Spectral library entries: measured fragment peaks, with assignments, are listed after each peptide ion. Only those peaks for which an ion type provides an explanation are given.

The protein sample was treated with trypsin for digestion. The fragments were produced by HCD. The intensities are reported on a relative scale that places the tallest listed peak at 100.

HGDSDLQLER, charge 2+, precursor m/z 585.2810
<pre>
110.071	100.0 <H immonium>
195.087	19.0 <b2>
175.119	17.2 <y1>
658.386	14.2 <y5>
86.096	13.3 <L/I immonium>
1032.494	10.3 <y9>
860.449	7.7 <y7>
167.093	7.4 <a2>
292.104	7.3 <b3-H2O>
101.071	7.2 <Q immonium>
84.044	6.2 <E-H2O immonium>
975.464	4.4 <y8>
512.171	3.2 <b5>
158.092	2.6 <y1-NH3>
242.149	2.4 <LQ internal>
310.112	2.3 <b3>
576.274	2.1 <p-H2O²⁺>
753.318	2.0 <b7>
417.244	1.8 <y3>
494.161	1.7 <b5-H2O>
489.219	1.6 <b9-H2O²⁺>
243.134	1.6 <LE internal>
</pre>
Certainty: 99%

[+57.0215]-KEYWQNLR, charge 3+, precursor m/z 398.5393
<pre>
86.096	100.0 <L/I immonium>
159.091	68.6 <W immonium>
175.118	35.0 <y1>
402.243	32.8 <y3>
84.044	30.4 <E-H2O immonium>
136.075	26.4 <Y immonium>
513.274	23.8 <y4-NH3>
84.081	18.4 <K-NH3 immonium>
530.301	18.3 <y4>
478.226	16.7 <b3>
101.071	14.2 <Q immonium>
288.201	10.7 <y2>
315.165	10.1 <b2>
460.215	10.0 <b3-H2O>
158.091	6.4 <y1-NH3>
385.217	6.1 <y3-NH3>
87.055	5.3 <N immonium>
200.138	4.9 <NL-CO internal>
186.122	4.7 <b1>
298.140	3.9 <b2-NH3>
112.087	3.6 <R-NH3 immonium>
271.174	3.2 <y2-NH3>
228.133	2.9 <NL internal>
332.656	2.3 <b4²⁺>
512.290	2.2 <y4-H2O>
647.278	1.7 <b4-NH3>
</pre>
Certainty: 85%

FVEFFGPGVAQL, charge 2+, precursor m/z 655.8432
<pre>
120.081	100.0 <F immonium>
219.149	60.1 <a2>
247.144	39.8 <b2>
242.150	35.7 <y2-H2O>
243.133	31.0 <y2-NH3>
376.186	29.2 <b3>
101.071	27.1 <Q immonium>
132.102	20.0 <y1>
260.161	13.8 <y2>
254.150	11.8 <PGV internal>
523.256	11.7 <b4>
311.171	10.4 <GPGV internal>
641.364	10.3 <y7>
881.417	10.1 <b8>
314.173	9.1 <y3-NH3>
584.343	8.8 <y6>
212.102	7.3 <GPG internal>
325.187	7.2 <PGVA internal>
727.350	6.4 <b6>
102.055	6.0 <E immonium>
406.174	5.7 <EFF-H2O internal>
424.185	5.6 <EFF internal>
331.197	5.0 <y3>
670.324	4.9 <b5>
453.243	4.8 <PGVAQ internal>
228.134	4.3 <GVA internal>
495.259	4.3 <a4>
359.170	4.2 <FGPG internal>
788.418	3.3 <y8>
299.170	3.2 <VAQ internal>
229.135	3.2 <b2-H2O>
352.163	2.9 <FFG internal>
</pre>
Certainty: 99%

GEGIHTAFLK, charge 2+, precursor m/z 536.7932
<pre>
86.097	100.0 <L/I immonium>
129.102	93.0 <y1-H2O>
84.081	80.4 <K-NH3 immonium>
147.113	47.8 <y1>
130.086	34.4 <y1-NH3>
110.071	29.1 <H immonium>
120.081	27.6 <F immonium>
159.076	15.6 <a2>
716.407	15.1 <y6>
244.092	13.2 <b3>
187.071	13.1 <b2>
358.708	10.3 <y6²⁺>
260.196	9.2 <y2>
813.387	9.2 <b8>
102.055	9.0 <E immonium>
84.045	8.2 <E-H2O immonium>
101.108	8.1 <K immonium>
579.350	8.0 <y5>
443.760	5.1 <y8²⁺>
666.318	4.7 <b7>
478.301	4.7 <y4>
320.160	4.1 <TAF internal>
457.216	3.9 <HTAF internal>
886.512	3.7 <y8>
494.235	3.5 <b5>
349.703	3.2 <y6-H2O²⁺>
648.309	3.1 <b7-H2O>
795.377	3.1 <b8-H2O>
698.402	3.1 <y6-H2O>
466.240	2.9 <a5>
926.473	2.8 <b9>
407.267	2.8 <y3>
308.171	2.4 <GIH internal>
</pre>
Certainty: 99%